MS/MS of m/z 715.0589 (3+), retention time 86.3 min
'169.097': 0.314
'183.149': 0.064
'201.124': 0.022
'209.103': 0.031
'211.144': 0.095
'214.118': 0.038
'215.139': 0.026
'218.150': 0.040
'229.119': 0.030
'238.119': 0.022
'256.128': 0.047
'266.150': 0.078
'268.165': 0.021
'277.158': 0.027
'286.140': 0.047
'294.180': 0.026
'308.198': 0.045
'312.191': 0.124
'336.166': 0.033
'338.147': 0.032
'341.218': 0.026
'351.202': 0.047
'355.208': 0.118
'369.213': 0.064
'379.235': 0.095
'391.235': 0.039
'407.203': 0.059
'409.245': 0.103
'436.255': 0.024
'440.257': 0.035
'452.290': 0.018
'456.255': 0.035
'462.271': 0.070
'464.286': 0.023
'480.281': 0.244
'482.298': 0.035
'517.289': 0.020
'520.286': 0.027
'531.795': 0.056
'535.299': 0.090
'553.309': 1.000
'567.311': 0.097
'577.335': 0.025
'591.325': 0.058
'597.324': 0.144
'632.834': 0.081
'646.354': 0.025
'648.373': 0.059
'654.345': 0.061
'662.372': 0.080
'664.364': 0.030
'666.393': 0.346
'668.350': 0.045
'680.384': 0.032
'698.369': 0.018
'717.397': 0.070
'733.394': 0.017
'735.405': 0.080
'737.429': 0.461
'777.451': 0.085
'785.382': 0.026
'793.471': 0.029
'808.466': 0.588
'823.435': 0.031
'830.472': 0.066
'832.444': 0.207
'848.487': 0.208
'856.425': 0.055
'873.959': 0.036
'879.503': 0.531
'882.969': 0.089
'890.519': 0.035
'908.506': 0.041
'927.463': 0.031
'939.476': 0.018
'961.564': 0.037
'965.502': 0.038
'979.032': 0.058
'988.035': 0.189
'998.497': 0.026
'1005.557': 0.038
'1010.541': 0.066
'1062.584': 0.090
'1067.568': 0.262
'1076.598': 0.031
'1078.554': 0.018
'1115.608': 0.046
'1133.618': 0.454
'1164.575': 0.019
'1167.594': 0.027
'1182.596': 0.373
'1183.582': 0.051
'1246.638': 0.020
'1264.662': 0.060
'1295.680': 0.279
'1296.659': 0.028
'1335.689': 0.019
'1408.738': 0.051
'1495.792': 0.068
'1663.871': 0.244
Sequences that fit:
#1 APPLTPASILDGMAAALPTHAK | very likely, 95%
Error: +1.9 ppm
Matched intensity: 85%
Backbone bonds with an ion: 19 of 21
From protein: Proteasome inhibitor PI31 subunit (SMACR_12851, A0A8S8ZTG3)
Position in protein: 2-23
Precursor neutral mass: 2142.155 Da
Fragment annotation: 169.097 (b2); 183.149 (int(PL-CO)); 201.124 (y2-NH3); 209.103 (int(HA)); 211.144 (int(PL)); 214.118 (int(AAA)); 215.139 (int(LT)); 218.150 (y2); 229.119 (int(LD)); 238.119 (int(PAS-H2O)); 256.128 (int(PAS)); 266.150 (b3); 277.158 (y5++); 286.140 (int(LDG)); 294.180 (int(PLT-H2O)); 308.198 (int(PPL)); 312.191 (int(PLT)); 336.166 (int(PTH)); 355.208 (y3); 369.213 (int(PASI)); 379.235 (b4); 407.203 (int(PTHA)); 409.245 (int(PPLT)); 440.257 (y9++); 456.255 (y4); 462.271 (b5-H2O); 480.281 (b5); 482.298 (int(PASIL)); 535.299 (y5-H2O); 553.309 (y5); 567.311 (int(PLTPAS)); 577.335 (b6); 597.324 (int(PASILD)); 648.373 (b7); 666.393 (y6); 717.397 (b8-H2O); 735.405 (b8); 737.429 (y7); 808.466 (y8); 823.435 (y17-H2O++); 830.472 (b9-H2O); 832.444 (y17++); 848.487 (b9); 873.959 (y18-H2O++); 879.503 (y9); 882.969 (y18++); 961.564 (b10); 979.032 (y20-H2O++); 988.035 (y20++); 1010.541 (y10); 1067.568 (y11); 1076.598 (b11); 1115.608 (b12-H2O); 1133.618 (b12); 1164.575 (y12-H2O); 1182.596 (y12); 1246.638 (b13-H2O); 1264.662 (b13); 1295.680 (y13); 1335.689 (b14); 1495.792 (y15); 1663.871 (y17)

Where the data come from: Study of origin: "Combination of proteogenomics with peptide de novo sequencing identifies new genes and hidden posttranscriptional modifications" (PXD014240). The biological material was derived from Sordaria macrospora. Conditions of this sample: strain: R19027 (wild type); genotype: wild type; genome: PRJNA391581; material: mycelium; time: 7 days; medium: BMM liquid medium; method: trypsin digestion, pH 8. Enzyme used for proteolysis: trypsin.